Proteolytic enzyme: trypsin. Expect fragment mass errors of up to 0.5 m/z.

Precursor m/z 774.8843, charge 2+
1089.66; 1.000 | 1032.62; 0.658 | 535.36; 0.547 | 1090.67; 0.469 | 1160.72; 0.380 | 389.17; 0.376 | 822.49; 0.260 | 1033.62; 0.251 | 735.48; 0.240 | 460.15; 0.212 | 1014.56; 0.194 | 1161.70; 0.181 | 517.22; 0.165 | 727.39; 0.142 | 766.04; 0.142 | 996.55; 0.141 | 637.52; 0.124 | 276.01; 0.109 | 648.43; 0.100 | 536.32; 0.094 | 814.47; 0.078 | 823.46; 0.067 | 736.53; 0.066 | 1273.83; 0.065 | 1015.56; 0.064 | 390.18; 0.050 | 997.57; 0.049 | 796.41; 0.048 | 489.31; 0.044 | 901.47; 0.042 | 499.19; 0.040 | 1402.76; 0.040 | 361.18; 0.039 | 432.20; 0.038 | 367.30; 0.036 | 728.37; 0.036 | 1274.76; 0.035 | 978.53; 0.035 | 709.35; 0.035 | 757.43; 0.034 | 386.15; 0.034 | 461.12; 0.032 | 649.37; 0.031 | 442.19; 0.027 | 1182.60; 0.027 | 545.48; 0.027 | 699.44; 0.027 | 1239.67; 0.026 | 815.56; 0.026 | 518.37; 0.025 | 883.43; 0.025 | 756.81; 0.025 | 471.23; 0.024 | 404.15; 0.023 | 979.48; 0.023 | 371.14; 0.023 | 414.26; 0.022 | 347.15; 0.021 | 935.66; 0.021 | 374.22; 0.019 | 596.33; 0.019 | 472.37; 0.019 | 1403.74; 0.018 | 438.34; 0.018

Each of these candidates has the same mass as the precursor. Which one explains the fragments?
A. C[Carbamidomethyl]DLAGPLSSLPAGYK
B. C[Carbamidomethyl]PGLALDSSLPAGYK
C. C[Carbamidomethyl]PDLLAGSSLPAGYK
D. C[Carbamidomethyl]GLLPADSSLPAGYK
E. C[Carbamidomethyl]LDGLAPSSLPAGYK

A
Matching the b and y ions to the spectrum gives 24 for A, 14 for B, 13 for C, 13 for D and 16 for E.

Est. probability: 0.99
Labelled peaks:
y3 +GYK 367.30
y4 +A 438.34
y5 +P 535.36
y6 +L 648.43
y7 +S 735.48
y8 +S 822.49
y9 +L 935.66
y10 +P 1032.62
y11 +G 1089.66
y11++ 545.48
y12 +A 1160.72
y13 +L 1273.83
y13++ 637.52
b2 +C[Carbamidomethyl]D 276.01
b3 +L 389.17
b4 +A 460.15
b5 +G 517.22
b7 +PL 727.39
b8 +S 814.47
b9 +S 901.47
b10 +L 1014.56
b12 +PA 1182.60
b13 +G 1239.67
b14 +Y 1402.76
b3-H2O 371.14
b4-H2O 442.19
b5-H2O 499.19
b6-H2O 596.33
b7-H2O 709.35
b8-H2O 796.41
b9-H2O 883.43
b10-H2O 996.55
a3 361.18
a4 432.20
a5 489.31
a7 699.44
prec-H2O++ 766.04
b3 isotope 390.18
b4 isotope 461.12
y5 isotope 536.32
y6 isotope 649.37
b7 isotope 728.37
y7 isotope 736.53
b8 isotope 815.56
y8 isotope 823.46
y10 isotope 1033.62
y11 isotope 1090.67
y12 isotope 1161.70
y13 isotope 1274.76
b14 isotope 1403.74